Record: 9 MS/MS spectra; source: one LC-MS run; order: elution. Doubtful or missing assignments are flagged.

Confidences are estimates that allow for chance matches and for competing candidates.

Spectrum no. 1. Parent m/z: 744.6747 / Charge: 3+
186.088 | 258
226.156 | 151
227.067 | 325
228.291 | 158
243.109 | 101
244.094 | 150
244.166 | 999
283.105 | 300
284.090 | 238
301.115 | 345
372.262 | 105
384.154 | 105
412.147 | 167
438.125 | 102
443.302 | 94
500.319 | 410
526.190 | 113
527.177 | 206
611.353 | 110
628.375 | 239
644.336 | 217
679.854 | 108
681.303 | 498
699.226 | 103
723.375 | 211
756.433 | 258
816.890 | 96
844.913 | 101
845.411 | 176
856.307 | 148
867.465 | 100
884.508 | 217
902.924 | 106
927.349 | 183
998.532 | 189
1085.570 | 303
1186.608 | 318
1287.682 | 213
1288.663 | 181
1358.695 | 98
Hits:
- QN(deam)GQDGDASATTSNQQQGAKPK (prob. 0.98)
PTMs: deamidation on N2
Monoisotopic mass: 2231.0050 Da
Source protein: Y-box protein (BYB, Q6F6B1)
Matched peaks:
244.166	y_2
372.262	y_3
443.302	y_4
500.319	y_5
628.375	y_6
756.433	y_7
884.508	y_8
998.532	y_9
1085.570	y_10
1186.608	y_11
1287.682	y_12
644.336	y_12^2
1358.695	y_13
679.854	y_13^2
723.375	y_14^2
844.913	y_17^2
244.094	b_2
301.115	b_3
226.156	y_2-H2O
611.353	y_6-NH3
867.465	y_8-NH3
227.067	b_2-NH3
283.105	b_3-H2O
284.090	b_3-NH3
412.147	b_4-NH3
526.190	b_5-H2O
527.177	b_5-NH3
699.226	b_7-NH3
856.307	b_9-H2O
927.349	b_10-H2O
186.088	internal GQ
243.109	internal NQ
845.411	y_17^2+i

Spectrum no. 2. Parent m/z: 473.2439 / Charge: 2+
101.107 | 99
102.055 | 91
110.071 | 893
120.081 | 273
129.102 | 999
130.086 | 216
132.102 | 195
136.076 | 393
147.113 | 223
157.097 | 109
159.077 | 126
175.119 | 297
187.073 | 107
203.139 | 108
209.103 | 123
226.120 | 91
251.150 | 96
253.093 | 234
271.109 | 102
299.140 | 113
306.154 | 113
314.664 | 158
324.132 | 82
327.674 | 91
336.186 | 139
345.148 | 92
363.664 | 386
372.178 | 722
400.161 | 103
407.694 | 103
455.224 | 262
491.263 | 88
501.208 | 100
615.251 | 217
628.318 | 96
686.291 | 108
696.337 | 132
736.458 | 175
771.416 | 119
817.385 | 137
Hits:
- KNTFHDAI (prob. 0.98)
PTMs: none
Monoisotopic mass: 944.4716 Da
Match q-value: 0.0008
Source protein: Egg-specific protein (693022, Q17219)
Matched peaks:
132.102	y_1
203.139	y_2
455.224	y_4
817.385	y_7
491.263	b_4
628.318	b_5
314.664	b_5^2
372.178	b_6^2
407.694	b_7^2
226.120	b_2-NH3
306.154	b_5-NH3^2
363.664	b_6-NH3^2
101.107	a_1
159.077	internal DA-CO
187.073	internal DA
253.093	internal HD
324.132	internal HDA
400.161	internal FHD
501.208	internal TFHD
110.071	immonium H
120.081	immonium F

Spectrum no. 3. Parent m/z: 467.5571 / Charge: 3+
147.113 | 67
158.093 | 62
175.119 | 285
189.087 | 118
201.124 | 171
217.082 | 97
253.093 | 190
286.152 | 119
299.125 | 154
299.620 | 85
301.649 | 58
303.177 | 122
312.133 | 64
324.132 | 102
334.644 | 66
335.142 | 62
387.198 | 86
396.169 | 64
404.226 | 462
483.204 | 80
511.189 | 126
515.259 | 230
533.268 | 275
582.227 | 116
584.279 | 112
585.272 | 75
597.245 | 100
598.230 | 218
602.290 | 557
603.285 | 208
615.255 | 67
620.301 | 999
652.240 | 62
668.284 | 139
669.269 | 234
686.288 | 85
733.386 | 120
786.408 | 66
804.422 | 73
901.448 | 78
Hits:
- NTFHD(-h2o)AISETQR (prob. 0.50)
- NTFHDAIS(-h2o)ETQR (prob. 0.20)
- NT(-h2o)FHDAISETQR (prob. 0.20)
Source protein: Egg-specific protein (693022, Q17219)
Matched peaks, assuming the first:
175.119	y_1
303.177	y_2
404.226	y_3
533.268	y_4
620.301	y_5
733.386	y_6
804.422	y_7
901.448	y_8
597.245	b_5
299.125	b_5^2
668.284	b_6
334.644	b_6^2
158.093	y_1-NH3
286.152	y_2-NH3
387.198	y_3-NH3
515.259	y_4-H2O
602.290	y_5-H2O
301.649	y_5-H2O^2
786.408	y_7-H2O
584.279	y_10-H2O^2
483.204	b_4-NH3
189.087	internal SE-CO
201.124	internal IS
217.082	internal SE

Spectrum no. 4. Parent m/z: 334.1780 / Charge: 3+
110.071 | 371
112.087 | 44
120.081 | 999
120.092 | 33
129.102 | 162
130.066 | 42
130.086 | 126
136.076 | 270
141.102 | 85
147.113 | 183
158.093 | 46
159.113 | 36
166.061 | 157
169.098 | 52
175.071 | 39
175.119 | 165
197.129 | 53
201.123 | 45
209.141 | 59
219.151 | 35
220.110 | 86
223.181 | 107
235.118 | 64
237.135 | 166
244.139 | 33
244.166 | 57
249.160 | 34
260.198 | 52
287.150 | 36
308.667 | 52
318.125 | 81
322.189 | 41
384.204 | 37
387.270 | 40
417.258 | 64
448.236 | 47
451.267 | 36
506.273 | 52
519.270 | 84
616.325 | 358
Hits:
- FVHPALC(cam)R via the M+1 peak (prob. 0.95)
PTMs: carbamidomethylation on C7
Monoisotopic mass: 998.5120 Da
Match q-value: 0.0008
Matched peaks:
175.119	y_1
448.236	y_3
519.270	y_4
616.325	y_5
308.667	y_5^2
384.204	b_3
158.093	y_1-NH3
318.125	y_2-NH3
219.151	a_2
141.102	internal PA-CO
169.098	internal PA
209.141	internal VH-CO
235.118	internal HP
237.135	internal VH
110.071	immonium H
112.087	immonium R-NH3
120.081	immonium F

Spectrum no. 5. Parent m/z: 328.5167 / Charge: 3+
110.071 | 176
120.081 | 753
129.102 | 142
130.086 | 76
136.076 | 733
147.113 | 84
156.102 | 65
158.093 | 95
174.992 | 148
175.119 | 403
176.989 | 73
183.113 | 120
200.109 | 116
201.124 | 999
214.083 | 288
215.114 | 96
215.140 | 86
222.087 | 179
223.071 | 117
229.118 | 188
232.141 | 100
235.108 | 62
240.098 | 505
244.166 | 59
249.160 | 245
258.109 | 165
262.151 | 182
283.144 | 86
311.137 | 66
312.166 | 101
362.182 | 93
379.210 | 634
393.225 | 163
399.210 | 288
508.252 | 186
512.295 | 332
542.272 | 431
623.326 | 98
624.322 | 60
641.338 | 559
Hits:
- LDIELHSR via the M+1 peak (prob. 0.99)
PTMs: none
Monoisotopic mass: 981.5243 Da
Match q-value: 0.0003
Source protein: Peptidase M3A/M3B catalytic domain-containing protein (A0A8R1WQU7)
Matched peaks:
175.119	y_1
262.151	y_2
399.210	y_3
200.109	y_3^2
512.295	y_4
641.338	y_5
229.118	b_2
158.093	y_1-NH3
623.326	y_5-H2O
312.166	y_5-H2O^2
201.124	a_2
110.071	immonium H

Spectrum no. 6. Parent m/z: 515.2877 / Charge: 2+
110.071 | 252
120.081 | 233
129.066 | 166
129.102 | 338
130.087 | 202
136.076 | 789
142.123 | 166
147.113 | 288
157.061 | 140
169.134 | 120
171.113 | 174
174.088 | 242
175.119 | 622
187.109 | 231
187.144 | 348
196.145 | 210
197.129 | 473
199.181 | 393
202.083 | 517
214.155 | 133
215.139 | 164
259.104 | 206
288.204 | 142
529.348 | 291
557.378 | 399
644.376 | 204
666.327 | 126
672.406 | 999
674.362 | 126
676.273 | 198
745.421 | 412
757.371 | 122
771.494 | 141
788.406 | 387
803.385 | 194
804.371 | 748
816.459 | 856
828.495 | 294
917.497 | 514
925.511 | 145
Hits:
- NSGVN(deam)GLVLR (prob. 0.99)
PTMs: deamidation on N5
Monoisotopic mass: 1028.5615 Da
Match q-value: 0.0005
Matched peaks:
175.119	y_1
288.204	y_2
557.378	y_5
672.406	y_6
828.495	y_8
202.083	b_2
259.104	b_3
174.088	a_2

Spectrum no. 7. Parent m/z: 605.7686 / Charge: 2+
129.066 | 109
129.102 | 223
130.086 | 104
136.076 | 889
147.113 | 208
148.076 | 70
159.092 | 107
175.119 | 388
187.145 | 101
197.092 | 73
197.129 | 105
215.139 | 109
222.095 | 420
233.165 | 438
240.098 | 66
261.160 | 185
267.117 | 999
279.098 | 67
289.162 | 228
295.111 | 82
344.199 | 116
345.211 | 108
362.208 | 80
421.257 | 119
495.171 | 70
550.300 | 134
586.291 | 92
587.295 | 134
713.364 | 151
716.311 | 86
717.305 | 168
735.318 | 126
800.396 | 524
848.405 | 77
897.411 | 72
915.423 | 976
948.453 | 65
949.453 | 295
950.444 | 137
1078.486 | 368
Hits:
- MYDSYEFVR via the M+1 peak (prob. 0.99)
PTMs: none
Monoisotopic mass: 1208.5172 Da
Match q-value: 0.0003
Matched peaks:
175.119	y_1
421.257	y_3
550.300	y_4
713.364	y_5
800.396	y_6
915.423	y_7
1078.486	y_8
295.111	b_2
897.411	y_7-H2O
267.117	a_2
279.098	internal YD
495.171	internal DSYE
136.076	immonium Y

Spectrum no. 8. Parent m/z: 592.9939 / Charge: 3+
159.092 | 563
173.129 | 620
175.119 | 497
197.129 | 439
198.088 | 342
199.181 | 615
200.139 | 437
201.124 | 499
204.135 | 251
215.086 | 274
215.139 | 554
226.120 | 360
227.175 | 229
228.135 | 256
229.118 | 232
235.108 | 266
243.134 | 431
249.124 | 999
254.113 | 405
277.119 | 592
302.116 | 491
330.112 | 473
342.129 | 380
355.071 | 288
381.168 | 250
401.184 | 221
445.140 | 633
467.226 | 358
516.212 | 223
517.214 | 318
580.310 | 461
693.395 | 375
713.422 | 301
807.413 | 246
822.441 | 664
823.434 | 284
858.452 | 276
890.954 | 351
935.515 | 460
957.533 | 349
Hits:
- QDELLNKLEILYER via the M+1 peak (prob. 0.90)
PTMs: none
Monoisotopic mass: 1774.9465 Da
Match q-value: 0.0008
Source protein: AIMP2 thioredoxin-like domain-containing protein (101741291, A0A8R2APK7)
Matched peaks:
175.119	y_1
467.226	y_3
580.310	y_4
693.395	y_5
822.441	y_6
935.515	y_7
823.434	b_7-H2O

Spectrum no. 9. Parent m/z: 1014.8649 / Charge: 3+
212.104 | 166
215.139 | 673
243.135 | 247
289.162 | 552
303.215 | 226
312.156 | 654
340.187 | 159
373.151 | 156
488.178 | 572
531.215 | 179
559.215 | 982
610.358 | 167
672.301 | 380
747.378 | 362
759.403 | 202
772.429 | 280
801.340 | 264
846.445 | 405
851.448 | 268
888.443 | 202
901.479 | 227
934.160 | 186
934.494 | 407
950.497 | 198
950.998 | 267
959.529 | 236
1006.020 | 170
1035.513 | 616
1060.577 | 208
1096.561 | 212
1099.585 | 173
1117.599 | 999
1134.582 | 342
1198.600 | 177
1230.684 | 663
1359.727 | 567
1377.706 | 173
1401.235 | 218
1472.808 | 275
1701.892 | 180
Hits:
- ELPVDLK(cam)YQPTPNIDKVFEIEIDGGR (prob. 0.35)
Matched peaks:
289.162	y_3
759.403	y_7
888.443	y_8
1035.513	y_9
1134.582	y_10
1377.706	y_12
1701.892	y_15
851.448	y_15^2
950.497	y_17^2
934.160	y_24^3
243.135	b_2
340.187	b_3
1006.020	y_18-NH3^2
215.139	a_2
312.156	internal PVD
610.358	internal PVDLK(cam)
934.494	y_24^3+i
950.998	y_17^2+i

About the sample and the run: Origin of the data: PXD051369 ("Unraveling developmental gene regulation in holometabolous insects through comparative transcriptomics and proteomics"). Sample from Bombyx mori. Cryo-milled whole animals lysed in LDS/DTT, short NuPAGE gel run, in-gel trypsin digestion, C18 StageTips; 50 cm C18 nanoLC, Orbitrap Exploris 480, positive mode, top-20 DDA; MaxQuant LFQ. Sample conditions: material: whole animal; time: egg, freshly laid (white); stage: egg. The digestion used trypsin. Instrument = Orbitrap Exploris 480; fragmentation = HCD.